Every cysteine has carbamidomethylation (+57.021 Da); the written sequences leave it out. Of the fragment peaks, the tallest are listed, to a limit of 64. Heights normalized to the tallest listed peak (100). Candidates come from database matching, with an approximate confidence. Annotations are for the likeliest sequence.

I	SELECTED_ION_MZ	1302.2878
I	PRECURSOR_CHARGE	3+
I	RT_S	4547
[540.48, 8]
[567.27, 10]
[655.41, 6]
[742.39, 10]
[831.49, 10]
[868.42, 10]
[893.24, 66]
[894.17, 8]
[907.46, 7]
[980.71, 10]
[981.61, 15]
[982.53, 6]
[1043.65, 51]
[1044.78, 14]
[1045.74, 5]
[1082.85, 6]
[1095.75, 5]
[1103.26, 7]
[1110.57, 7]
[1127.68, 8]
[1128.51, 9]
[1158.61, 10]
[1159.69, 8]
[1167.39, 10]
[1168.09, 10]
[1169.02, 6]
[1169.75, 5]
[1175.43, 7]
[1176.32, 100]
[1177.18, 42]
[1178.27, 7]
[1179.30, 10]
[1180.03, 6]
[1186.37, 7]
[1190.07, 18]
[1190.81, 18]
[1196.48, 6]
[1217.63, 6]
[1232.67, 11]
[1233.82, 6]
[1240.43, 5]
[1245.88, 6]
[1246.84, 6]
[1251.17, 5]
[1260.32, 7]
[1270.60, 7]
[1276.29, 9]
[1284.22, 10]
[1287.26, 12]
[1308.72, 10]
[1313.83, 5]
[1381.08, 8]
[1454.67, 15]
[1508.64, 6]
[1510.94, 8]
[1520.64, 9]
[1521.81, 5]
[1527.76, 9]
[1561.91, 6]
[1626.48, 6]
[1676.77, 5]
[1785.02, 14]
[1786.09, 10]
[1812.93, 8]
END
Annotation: [(540.48, "y5"), (831.49, "y7 +YQ"), (1043.65, "y9 +PD"), (1158.61, "y10 +D"), (1785.02, "y15"), (893.24, "y15++"), (1176.32, "y20++"), (1232.67, "y21++ +L"), (1454.67, "y25++"), (1510.94, "y26++ +L"), (1179.30, "y31+++"), (1217.63, "y32+++ +N"), (1260.32, "y34+++ +GA"), (655.41, "b7"), (1167.39, "y20-H2O++"), (868.42, "b9-NH3"), (981.61, "b10-NH3"), (1110.57, "b11-NH3"), (1127.68, "y19++ or b11"), (982.53, "b10-NH3 isotope"), (1044.78, "y9 isotope"), (1159.69, "y10 isotope"), (1786.09, "y15 isotope")]
Hits:
#1 (fo)-VGANGEVETLEQGELPPQEDPSWQKDPDYQPPAKK (outside chance, 25%)
#2 anything else (favoured, 75%)
Measured neutral mass: 3903.842 Da

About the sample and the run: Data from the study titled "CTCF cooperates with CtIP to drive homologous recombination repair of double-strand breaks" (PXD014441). The sample derives from Homo sapiens. Experimental condition: strain: HEK293T; material: cells; genotype: transient expression of SFB-tagged CTCF; treatment: untreated; dose: 0 Gy; extract: SFB tandem affinity pull-down (streptavidin, S-protein), in-gel trypsin digest. Peptides were produced with trypsin as the protease. The measurements used Orbitrap Fusion Lumos as the mass spectrometer and CID for fragmentation. Fragment masses are of low resolution, good to about 0.5 m/z.